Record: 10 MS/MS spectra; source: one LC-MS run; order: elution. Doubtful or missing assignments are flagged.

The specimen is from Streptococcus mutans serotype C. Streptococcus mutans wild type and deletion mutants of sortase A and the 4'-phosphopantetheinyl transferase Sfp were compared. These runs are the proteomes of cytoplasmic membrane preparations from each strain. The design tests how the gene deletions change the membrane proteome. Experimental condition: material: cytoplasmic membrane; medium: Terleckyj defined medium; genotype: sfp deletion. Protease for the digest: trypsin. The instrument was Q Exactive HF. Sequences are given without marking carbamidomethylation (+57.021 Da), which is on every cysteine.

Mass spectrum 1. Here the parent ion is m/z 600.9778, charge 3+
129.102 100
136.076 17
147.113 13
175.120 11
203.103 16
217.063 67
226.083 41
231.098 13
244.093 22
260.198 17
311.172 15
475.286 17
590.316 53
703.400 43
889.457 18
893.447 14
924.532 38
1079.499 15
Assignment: unassigned

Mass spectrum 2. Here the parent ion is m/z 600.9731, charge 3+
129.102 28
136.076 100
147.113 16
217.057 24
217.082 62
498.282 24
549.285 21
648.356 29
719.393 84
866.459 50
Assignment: VKNEEATYFAVDSTVK 0.90
Monoisotopic mass: 1799.8941 Da | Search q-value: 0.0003 | From protein: Glucose-1-phosphate adenylyltransferase subunit GlgD (glgD, A0AAX1K3I5) | Taxon: Streptococcus mutans
Annotated peaks: 129.102 -> y1-H2O; 136.076 -> Imm-Y; 147.113 -> y1; 549.285 -> y5; 648.356 -> y6; 719.393 -> y7; 866.459 -> y8

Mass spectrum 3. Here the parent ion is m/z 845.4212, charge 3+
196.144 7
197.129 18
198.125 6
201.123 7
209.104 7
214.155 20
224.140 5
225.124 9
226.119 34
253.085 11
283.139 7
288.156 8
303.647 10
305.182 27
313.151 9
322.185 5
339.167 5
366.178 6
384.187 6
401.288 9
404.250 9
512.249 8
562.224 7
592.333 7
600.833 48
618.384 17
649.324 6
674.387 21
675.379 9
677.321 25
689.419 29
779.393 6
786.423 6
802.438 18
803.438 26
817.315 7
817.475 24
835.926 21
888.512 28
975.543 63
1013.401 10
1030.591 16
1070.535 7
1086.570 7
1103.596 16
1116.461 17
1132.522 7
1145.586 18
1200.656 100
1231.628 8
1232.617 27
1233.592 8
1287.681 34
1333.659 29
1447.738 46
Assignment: MTNNTGNTNVSLSPQSAQATIVSAK 0.90
Monoisotopic mass: 2533.2442 Da | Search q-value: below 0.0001 | From protein: DUF4097 family beta strand repeat protein (IGS65_000250, A0AAX1K2D8) | Taxon: Streptococcus mutans
Annotated peaks: 198.125 -> int PQ-CO; 201.123 -> y2-NH3; 226.119 -> int PQ; 288.156 -> y3-NH3; 305.182 -> y3; 313.151 -> int SPQ; 384.187 -> int PQSA; 404.250 -> y4; 512.249 -> int PQSAQ; 562.224 -> b5; 600.833 -> y12^2; 618.384 -> y6; 689.419 -> y7; 817.315 -> b8-NH3; 817.475 -> y8; 888.512 -> y9; 975.543 -> y10; 1086.570 -> y11-NH3; 1103.596 -> y11; 1116.461 -> b11-H2O; 1200.656 -> y12; 1287.681 -> y13

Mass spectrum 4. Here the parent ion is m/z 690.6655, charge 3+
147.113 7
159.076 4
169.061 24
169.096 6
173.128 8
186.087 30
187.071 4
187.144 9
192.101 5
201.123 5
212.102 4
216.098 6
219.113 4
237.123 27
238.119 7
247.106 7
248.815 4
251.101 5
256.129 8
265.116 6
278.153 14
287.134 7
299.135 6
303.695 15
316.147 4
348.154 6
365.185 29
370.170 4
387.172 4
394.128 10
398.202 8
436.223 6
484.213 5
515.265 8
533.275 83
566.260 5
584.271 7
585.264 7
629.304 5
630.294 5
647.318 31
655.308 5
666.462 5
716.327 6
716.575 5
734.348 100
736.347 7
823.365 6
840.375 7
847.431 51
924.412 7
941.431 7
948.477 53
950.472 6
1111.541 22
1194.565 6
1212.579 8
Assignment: no reliable match

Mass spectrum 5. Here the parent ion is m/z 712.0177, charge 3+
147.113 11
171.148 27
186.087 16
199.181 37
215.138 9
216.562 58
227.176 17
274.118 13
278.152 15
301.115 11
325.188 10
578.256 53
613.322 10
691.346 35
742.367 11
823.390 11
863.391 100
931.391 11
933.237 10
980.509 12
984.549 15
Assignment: IIAGTGTIGEDGSVGDIGGADMK 0.90
Monoisotopic mass: 2133.0260 Da | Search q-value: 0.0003 | From protein: PDZ domain-containing protein (IGS65_005330, A0AAX1K0X9) | Taxon: Streptococcus mutans
Annotated peaks: 147.113 -> y1; 186.087 -> int GGA; 199.181 -> a2; 215.138 -> int TI; 227.176 -> b2; 278.152 -> y2; 301.115 -> int GGAD; 578.256 -> y6; 691.346 -> y7; 863.391 -> y9

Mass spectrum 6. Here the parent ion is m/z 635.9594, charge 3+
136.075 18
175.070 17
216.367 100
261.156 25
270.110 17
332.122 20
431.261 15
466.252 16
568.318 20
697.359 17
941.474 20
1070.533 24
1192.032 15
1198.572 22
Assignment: DSFGETAGAEMIEHAVNK 0.90
Monoisotopic mass: 1904.8574 Da | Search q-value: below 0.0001 | From protein: 3-isopropylmalate dehydrogenase (leuB, Q8DTG3) | Taxon: Streptococcus mutans
Annotated peaks: 175.070 -> a2; 261.156 -> y2; 332.122 -> b3-H2O; 431.261 -> y4; 568.318 -> y5; 697.359 -> y6; 941.474 -> y8; 1070.533 -> y9; 1198.572 -> y11

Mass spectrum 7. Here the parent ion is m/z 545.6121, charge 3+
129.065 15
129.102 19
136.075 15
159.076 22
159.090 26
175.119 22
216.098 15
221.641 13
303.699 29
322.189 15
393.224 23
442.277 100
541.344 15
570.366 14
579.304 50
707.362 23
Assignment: NTDIKGDIAQWAFR 0.90
Monoisotopic mass: 1633.8213 Da | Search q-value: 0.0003
Annotated peaks: 159.090 -> Imm-W; 175.119 -> y1; 216.098 -> b2; 322.189 -> y2; 393.224 -> y3; 579.304 -> y4; 707.362 -> y5

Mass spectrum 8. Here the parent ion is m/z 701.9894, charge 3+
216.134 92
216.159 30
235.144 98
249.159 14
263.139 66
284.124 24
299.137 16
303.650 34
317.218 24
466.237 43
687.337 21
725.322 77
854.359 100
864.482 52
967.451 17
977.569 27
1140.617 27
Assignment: EDLGYPADLYLEGSDQYR 0.60
Annotated peaks: 284.124 -> int PAD; 466.237 -> y3; 725.322 -> y6; 854.359 -> y7; 967.451 -> y8

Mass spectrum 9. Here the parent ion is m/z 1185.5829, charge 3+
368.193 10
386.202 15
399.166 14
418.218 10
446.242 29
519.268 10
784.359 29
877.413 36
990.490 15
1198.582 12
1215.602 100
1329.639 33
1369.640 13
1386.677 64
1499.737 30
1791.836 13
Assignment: IGSQPWDPLTQQADQVYQLGNPQITEQTWGR 0.90
Monoisotopic mass: 3553.7226 Da | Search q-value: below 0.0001 | From protein: tRNA(Met) cytidine acetate ligase (tmcAL, A0AAX1K328) | Taxon: Streptococcus mutans
Annotated peaks: 368.193 -> b4-H2O; 386.202 -> b4; 399.166 -> int PWD; 418.218 -> y3; 519.268 -> y4; 784.359 -> b7; 877.413 -> y7; 990.490 -> y8; 1198.582 -> y10-NH3; 1215.602 -> y10; 1329.639 -> y11; 1369.640 -> y12-NH3; 1386.677 -> y12; 1499.737 -> y13

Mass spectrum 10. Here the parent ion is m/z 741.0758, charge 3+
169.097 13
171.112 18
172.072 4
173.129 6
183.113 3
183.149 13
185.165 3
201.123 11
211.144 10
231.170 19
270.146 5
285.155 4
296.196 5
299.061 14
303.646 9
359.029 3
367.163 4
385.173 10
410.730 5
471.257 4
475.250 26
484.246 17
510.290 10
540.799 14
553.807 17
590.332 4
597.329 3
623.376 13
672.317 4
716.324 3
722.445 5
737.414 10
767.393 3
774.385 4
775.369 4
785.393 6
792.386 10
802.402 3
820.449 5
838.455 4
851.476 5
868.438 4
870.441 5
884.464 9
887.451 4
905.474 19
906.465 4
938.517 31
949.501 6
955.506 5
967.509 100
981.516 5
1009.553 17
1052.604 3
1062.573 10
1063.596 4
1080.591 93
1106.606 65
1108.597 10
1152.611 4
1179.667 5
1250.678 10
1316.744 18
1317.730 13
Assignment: VTSFSVGNLPLPASEVLSYIK 0.99
Monoisotopic mass: 2220.2042 Da | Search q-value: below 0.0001 | From protein: YpmS family protein (IGS65_005025, A0AAX1K0F2) | Taxon: Streptococcus mutans
Annotated peaks: 173.129 -> a2; 183.113 -> b2-H2O; 201.123 -> b2; 270.146 -> b3-H2O; 285.155 -> int GNL; 385.173 -> int PASE; 510.290 -> y4; 553.807 -> y10^2; 623.376 -> y5; 722.445 -> y6; 792.386 -> b8; 905.474 -> b9; 938.517 -> y8; 1009.553 -> y9; 1106.606 -> y10; 1316.744 -> y12